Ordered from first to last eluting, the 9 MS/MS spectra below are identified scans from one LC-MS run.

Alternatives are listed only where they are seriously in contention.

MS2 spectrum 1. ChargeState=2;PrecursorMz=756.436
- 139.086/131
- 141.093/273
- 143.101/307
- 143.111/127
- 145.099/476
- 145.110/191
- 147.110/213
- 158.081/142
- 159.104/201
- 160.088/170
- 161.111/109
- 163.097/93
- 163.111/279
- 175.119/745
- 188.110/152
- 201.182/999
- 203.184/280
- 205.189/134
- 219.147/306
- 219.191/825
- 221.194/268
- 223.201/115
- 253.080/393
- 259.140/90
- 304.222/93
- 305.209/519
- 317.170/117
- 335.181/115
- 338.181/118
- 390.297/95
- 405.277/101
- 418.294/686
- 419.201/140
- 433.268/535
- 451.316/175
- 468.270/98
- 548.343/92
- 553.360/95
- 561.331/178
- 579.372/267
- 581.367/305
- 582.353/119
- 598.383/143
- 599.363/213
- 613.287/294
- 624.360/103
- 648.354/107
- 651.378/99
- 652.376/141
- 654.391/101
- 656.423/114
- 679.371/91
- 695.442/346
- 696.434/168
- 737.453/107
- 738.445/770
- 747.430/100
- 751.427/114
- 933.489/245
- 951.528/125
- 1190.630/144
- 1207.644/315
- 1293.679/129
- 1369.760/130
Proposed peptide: (+304.21)-QQSLGDAGK(+304.21) (highly likely)
Modifications: an iTRAQ 8-plex tag on the N-terminus and an iTRAQ 8-plex tag on K9; Molecular formula: C50[13C]14H110N18[15N]2O21; Theoretical neutral mass: 1510.8565 Da; Explained intensity: 16%
Fragment matches: cleaved tag at 305.209, a1 at 405.277, b1 at 433.268, y1 at 451.316, b2 at 561.331, y3 at 579.372, b3 at 648.354, p-H2O++ at 747.430, y5 at 751.427, b6 at 933.489, y7 at 951.528

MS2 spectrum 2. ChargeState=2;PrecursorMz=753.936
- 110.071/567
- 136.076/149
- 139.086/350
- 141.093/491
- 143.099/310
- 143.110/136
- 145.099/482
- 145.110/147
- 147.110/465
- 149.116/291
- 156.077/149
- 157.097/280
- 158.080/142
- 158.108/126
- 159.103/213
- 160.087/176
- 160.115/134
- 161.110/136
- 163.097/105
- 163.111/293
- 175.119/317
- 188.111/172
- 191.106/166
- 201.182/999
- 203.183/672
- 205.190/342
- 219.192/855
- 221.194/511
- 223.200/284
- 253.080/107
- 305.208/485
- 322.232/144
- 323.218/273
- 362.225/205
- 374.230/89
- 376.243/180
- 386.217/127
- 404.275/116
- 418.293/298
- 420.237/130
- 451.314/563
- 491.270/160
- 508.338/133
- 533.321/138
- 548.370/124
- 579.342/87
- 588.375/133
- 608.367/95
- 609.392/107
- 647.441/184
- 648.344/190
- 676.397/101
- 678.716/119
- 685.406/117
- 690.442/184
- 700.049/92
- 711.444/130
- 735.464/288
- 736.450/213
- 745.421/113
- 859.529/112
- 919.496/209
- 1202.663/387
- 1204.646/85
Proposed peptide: (+304.21)-IDDHLTGK(+304.21) (almost certain)
Modifications: an iTRAQ 8-plex tag on the N-terminus and an iTRAQ 8-plex tag on K8; Molecular formula: C52[13C]14H111N17[15N]2O20; Theoretical neutral mass: 1505.8663 Da; Explained intensity: 15%; From protein: Cisplatin resistance-associated overexpressed protein (C7M84_017907, A0A3R7MKK2)
Fragment matches: imm. H at 110.071, b1 at 418.293, y1 at 451.314, b6-H2O++ at 491.270, y2 at 508.338, b2 at 533.321, y3 at 609.392, b3 at 648.344, p-NH3++ at 745.421, y5 at 859.529

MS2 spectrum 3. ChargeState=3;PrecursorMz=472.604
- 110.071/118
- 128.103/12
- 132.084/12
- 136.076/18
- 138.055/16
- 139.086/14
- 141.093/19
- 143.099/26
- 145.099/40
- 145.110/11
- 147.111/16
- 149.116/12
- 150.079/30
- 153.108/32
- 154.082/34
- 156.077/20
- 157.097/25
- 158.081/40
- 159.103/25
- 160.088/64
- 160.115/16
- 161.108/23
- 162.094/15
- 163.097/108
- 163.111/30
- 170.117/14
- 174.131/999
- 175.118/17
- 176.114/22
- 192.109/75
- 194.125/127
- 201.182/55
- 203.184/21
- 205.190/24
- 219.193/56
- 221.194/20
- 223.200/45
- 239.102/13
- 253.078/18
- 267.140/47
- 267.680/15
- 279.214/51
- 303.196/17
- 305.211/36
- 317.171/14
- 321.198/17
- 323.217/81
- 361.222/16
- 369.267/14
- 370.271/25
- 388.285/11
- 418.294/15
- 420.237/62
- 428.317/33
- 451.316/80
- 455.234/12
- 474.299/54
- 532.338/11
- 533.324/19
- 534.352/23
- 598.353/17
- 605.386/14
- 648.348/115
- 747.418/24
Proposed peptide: (+304.21)-DIDVAM(+15.99)K(+304.21) (highly likely)
Modifications: an iTRAQ 8-plex tag on the N-terminus, oxidation on M6 and an iTRAQ 8-plex tag on K7; Molecular formula: C47[13C]14H106N14[15N]2O19S; Theoretical neutral mass: 1414.7951 Da; Explained intensity: 13%; From protein: Hydroxyacyl-coenzyme A dehydrogenase, mitochondrial (C7M84_008570, A0A3R7QAN5)
Fragment matches: cleaved tag at 305.211, b1 at 420.237, y1 at 451.316, b2 at 533.324, y2-CH4SO at 534.352, y2 at 598.353, y3-CH4SO at 605.386, b3 at 648.348, b4 at 747.418

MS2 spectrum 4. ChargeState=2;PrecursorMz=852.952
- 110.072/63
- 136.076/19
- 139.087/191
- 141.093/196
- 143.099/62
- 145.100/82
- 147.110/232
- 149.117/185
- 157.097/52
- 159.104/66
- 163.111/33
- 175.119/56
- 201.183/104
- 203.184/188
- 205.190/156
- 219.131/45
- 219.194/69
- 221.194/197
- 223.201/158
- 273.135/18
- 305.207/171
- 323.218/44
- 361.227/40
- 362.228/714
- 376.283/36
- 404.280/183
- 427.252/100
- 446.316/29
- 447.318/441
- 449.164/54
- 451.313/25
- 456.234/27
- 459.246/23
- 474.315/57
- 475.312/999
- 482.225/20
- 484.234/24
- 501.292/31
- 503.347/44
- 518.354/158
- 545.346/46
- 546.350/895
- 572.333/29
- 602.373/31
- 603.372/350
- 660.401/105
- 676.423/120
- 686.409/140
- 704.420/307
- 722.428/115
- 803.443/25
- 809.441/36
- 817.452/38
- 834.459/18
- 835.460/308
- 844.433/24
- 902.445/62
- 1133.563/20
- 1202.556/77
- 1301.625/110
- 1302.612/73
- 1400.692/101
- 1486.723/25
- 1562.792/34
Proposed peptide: (+304.21)-VVGQDSNEIHFR (highly likely)
Modifications: an iTRAQ 8-plex tag on the N-terminus; Molecular formula: C67[13C]7H117N22[15N]O23; Theoretical neutral mass: 1703.8898 Da; Explained intensity: 9%; From protein: Small ubiquitin-related modifier (SUMO-1, C5I773)
Fragment matches: imm. H at 110.072, y1 at 175.119, a1 at 376.283, b1 at 404.280, y3 at 459.246, b2 at 503.347, y4 at 572.333, b5 at 803.443, p-NH3++ at 844.433, y7 at 902.445, b8 at 1133.563, y10 at 1202.556, y11 at 1301.625

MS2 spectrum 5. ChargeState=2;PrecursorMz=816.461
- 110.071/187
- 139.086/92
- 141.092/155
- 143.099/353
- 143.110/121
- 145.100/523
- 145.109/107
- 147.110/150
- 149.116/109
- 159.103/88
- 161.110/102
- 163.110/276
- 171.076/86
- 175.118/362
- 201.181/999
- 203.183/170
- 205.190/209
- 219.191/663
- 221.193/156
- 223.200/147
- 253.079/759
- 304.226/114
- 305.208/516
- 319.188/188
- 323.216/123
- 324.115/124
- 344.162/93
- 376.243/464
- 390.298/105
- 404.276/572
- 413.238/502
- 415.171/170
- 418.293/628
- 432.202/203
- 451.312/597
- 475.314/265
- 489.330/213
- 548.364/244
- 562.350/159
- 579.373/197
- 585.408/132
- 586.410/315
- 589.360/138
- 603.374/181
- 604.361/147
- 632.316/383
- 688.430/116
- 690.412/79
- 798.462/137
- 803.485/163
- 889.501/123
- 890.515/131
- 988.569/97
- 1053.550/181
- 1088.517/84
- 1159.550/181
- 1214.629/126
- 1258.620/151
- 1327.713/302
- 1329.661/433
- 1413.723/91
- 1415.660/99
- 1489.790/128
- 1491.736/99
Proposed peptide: (+304.21)-LANSFTDQK(+304.21) (almost certain)
Modifications: an iTRAQ 8-plex tag on the N-terminus and an iTRAQ 8-plex tag on K9; Molecular formula: C58[13C]14H118N18[15N]2O22; Theoretical neutral mass: 1630.9140 Da; Explained intensity: 16%
Fragment matches: a1 at 390.298, b1 at 418.293, y1 at 451.312, b2 at 489.330, y2-NH3 at 562.350, y2 at 579.373, b3 at 603.374, b4 at 690.412, b7 at 1053.550, y8 at 1214.629
Probable second peptide in the scan: (+304.21)-AVANNLDSIPC(+57.02)R (2+), giving y1 at 175.118, y3 at 432.202, b2 at 475.314, y5 at 632.316, y10 at 1159.550, y11 at 1258.620

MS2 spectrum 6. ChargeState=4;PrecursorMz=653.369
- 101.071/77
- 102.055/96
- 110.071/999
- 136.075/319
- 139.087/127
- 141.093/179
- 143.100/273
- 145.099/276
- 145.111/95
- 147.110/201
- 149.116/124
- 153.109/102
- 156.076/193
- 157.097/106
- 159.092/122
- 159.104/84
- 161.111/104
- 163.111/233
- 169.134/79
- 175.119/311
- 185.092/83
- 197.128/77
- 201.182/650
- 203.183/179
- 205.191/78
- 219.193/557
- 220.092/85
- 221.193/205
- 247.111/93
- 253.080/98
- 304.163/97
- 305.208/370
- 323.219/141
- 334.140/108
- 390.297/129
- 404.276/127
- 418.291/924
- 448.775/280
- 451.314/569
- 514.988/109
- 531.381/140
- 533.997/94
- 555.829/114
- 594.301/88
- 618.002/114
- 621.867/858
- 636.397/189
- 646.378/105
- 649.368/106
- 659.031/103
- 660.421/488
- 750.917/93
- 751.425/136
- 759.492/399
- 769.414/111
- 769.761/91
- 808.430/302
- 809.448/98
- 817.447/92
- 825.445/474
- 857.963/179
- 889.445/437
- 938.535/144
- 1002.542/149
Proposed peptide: (+304.21)-ILEVHVDK(+304.21)GMEDGQK(+304.21) (almost certain)
Modifications: an iTRAQ 8-plex tag on the N-terminus, an iTRAQ 8-plex tag on K8 and an iTRAQ 8-plex tag on K15; Molecular formula: C93[13C]21H192N29[15N]3O34S; Theoretical neutral mass: 2609.4615 Da; Explained intensity: 39%; From protein: Heat shock protein 40 (C7M84_005222, A0A3G2YPU5)
Fragment matches: imm. Q at 101.071, imm. E at 102.055, imm. H at 110.071, a1 at 390.297, b1 at 418.291, b5++ at 448.775, y1 at 451.314, b8+++ at 514.988, b2 at 531.381, b9+++ at 533.997, b7++ at 555.829, y11+++ at 618.002, y3 at 636.397, b12+++ at 659.031, b3 at 660.421, y8++ at 750.917, y4 at 751.425, b4 at 759.492, y9++ at 808.430, y10++ at 857.963

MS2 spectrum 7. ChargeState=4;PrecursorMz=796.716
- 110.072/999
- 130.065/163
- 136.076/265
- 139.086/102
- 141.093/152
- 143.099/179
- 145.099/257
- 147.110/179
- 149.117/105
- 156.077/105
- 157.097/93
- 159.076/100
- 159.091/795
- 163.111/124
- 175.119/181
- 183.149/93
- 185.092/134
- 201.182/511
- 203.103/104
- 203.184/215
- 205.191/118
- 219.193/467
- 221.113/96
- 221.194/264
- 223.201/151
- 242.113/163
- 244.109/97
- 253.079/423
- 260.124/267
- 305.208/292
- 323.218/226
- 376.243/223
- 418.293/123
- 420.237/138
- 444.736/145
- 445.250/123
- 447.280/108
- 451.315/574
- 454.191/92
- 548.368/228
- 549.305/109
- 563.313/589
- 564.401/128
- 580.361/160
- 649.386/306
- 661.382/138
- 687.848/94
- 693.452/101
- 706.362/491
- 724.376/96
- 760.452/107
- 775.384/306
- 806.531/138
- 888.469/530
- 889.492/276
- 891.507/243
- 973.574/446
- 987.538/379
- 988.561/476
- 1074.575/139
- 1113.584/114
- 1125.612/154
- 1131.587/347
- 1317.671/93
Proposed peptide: (+304.21)-DIQVEVHIPPSIDK(+304.21)LPVDEK(+304.21) (almost certain)
Modifications: an iTRAQ 8-plex tag on the N-terminus, an iTRAQ 8-plex tag on K14 and an iTRAQ 8-plex tag on K20; Molecular formula: C123[13C]21H239N34[15N]3O42; Theoretical neutral mass: 3182.8319 Da; Explained intensity: 30%; From protein: Fasciclin-2 (C7M84_001105, A0A3R7QIP8)
Fragment matches: imm. H at 110.072, b1 at 420.237, y1 at 451.315, b7++ at 563.313, y2 at 580.361, y12+++ at 649.386, b3 at 661.382, b4 at 760.452, b5 at 889.492, y5 at 891.507, y12++ at 973.574, b6 at 988.561, b7 at 1125.612

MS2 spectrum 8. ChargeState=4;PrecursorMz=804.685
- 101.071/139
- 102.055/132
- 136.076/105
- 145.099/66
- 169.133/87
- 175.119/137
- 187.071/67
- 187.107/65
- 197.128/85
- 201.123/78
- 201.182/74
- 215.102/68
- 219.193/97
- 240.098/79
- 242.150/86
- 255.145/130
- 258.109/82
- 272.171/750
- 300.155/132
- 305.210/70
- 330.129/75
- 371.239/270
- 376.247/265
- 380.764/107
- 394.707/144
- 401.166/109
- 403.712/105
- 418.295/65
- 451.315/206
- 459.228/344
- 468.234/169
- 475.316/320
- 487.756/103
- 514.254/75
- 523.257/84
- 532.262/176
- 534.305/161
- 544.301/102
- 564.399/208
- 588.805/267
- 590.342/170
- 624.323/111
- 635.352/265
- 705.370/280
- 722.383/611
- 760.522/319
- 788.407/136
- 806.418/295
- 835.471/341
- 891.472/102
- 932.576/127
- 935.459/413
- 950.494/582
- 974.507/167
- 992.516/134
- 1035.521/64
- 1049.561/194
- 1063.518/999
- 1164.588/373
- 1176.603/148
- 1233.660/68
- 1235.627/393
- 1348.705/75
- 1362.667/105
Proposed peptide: (+304.21)-LEGDTATIQVYEDTSGVTVGDPVLK(+304.21) (highly likely)
Modifications: an iTRAQ 8-plex tag on the N-terminus and an iTRAQ 8-plex tag on K25; Molecular formula: C127[13C]14H231N33[15N]2O49; Theoretical neutral mass: 3214.7070 Da; Explained intensity: 16%; From protein: H(+)-transporting two-sector ATPase (C7M84_024581, A0A3R7MHZ7)
Fragment matches: imm. Q at 101.071, imm. E at 102.055, imm. Y at 136.076, cleaved tag at 305.210, y4++ at 380.764, b1 at 418.295, y1 at 451.315, y2 at 564.399, y4 at 760.522, b6 at 891.472, y6 at 932.576, b7-H2O at 974.507, b7 at 992.516, b9 at 1233.660

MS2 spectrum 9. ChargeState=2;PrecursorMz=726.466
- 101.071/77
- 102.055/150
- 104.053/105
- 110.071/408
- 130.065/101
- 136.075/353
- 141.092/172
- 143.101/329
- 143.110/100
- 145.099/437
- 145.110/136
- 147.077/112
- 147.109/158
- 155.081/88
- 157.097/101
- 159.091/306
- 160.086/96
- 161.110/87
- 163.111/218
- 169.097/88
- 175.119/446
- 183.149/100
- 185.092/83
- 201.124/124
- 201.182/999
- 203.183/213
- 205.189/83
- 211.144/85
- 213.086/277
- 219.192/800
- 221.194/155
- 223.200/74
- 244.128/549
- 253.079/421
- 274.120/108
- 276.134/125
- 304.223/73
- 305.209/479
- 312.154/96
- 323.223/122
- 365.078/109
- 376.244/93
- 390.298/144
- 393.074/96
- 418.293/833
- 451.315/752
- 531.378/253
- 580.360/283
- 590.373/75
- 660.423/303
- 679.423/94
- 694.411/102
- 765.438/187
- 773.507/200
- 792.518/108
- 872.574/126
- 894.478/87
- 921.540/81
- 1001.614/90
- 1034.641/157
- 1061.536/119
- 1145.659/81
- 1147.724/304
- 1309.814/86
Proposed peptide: (+304.21)-LLELVEK(+304.21) (almost certain)
Modifications: an iTRAQ 8-plex tag on the N-terminus and an iTRAQ 8-plex tag on K7; Molecular formula: C53[13C]14H118N14[15N]2O18; Theoretical neutral mass: 1450.9220 Da; Explained intensity: 29%
Fragment matches: imm. E at 102.055, cleaved tag at 305.209, a1 at 390.298, b1 at 418.293, y1 at 451.315, b2 at 531.378, y2 at 580.360, b3 at 660.423, y3 at 679.423, b4 at 773.507, y4 at 792.518, b5 at 872.574, y5 at 921.540, b6 at 1001.614, y6 at 1034.641

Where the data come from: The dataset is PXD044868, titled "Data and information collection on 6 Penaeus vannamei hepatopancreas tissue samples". The biological material was derived from Penaeus vannamei. Experimental condition: material: hepatopancreas; treatment: white spot syndrome virus infection; time: 12 h post infection. Proteins were cut into peptides with trypsin. For these measurements the instrument was Q Exactive HF.